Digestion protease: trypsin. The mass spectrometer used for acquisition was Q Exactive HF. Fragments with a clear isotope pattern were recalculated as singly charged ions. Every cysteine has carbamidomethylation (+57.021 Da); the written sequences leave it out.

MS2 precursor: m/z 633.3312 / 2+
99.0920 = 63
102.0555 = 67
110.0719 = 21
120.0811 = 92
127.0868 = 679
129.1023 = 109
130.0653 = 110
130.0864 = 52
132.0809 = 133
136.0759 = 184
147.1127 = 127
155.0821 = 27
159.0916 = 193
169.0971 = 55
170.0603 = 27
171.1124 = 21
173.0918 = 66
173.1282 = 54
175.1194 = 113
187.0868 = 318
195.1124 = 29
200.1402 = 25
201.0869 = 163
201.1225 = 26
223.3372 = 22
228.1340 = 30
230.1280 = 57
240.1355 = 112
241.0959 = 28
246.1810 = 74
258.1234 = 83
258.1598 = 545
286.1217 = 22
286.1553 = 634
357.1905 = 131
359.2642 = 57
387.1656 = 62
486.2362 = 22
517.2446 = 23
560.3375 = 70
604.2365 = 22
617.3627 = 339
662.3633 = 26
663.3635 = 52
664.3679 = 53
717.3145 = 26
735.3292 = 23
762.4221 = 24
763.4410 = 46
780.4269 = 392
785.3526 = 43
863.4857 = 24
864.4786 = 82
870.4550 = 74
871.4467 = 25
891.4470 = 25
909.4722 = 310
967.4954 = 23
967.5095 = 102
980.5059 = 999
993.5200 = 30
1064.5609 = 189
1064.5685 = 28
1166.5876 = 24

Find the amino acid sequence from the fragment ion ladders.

The precursor appears at m/z 633.3312 with charge 2+; its neutral mass is 1264.648 Da.

y-ion series, C-terminus onward, starting at 19.018 (water plus a proton):
y1 147.1127: +128.0949 = K
y2 246.1810: +99.0683 = V
y3 359.2642: +113.0832 = L/I
y ion 560.3375: +201.0733 = perhaps N + S (order unknown)
y ion 617.3627: +57.0252 = G
y ion 780.4269: +163.0642 = Y
y ion 909.4722: +129.0453 = E
y ion 980.5059: +71.0337 = A
y ion 1166.5876: +186.0817 = W
Taking the last y ion from MH+ leaves 99.07 = V

Start at 1.007 (a proton) and follow the b series from the N-terminus:
b2 286.1553: +285.1480 = perhaps E + R, or V + W (order unknown)
b3 357.1905: +71.0352 = A
b4 486.2362: +129.0457 = E

These steps get as far as VWAEYG(201.0733 Da)LVK, leaving the gaps open. Leu and Ile weigh the same, so both are written L.

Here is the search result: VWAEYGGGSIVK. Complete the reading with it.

GGS weighs 201.075, for the gap of 201.0733.
Whole peptide: calculated 1264.645 Da, measured 1264.648.

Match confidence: 99%
Peaks accounted for: {"147.11": "y1", "246.18": "y2", "359.26": "y3", "560.34": "y6", "617.36": "y7", "780.43": "y8", "909.47": "y9", "980.51": "y10", "1166.59": "y11", "286.16": "b2", "357.19": "b3", "486.24": "b4", "129.10": "y1-H2O", "130.09": "y1-NH3", "762.42": "y8-H2O", "891.45": "y9-H2O", "258.16": "a2", "173.09": "int AE-CO", "173.13": "int SI-CO", "201.09": "int AE", "201.12": "int SI", "230.13": "int WA-CO", "258.12": "int WA", "387.17": "int WAE", "102.06": "immonium E", "136.08": "immonium Y", "159.09": "immonium W"}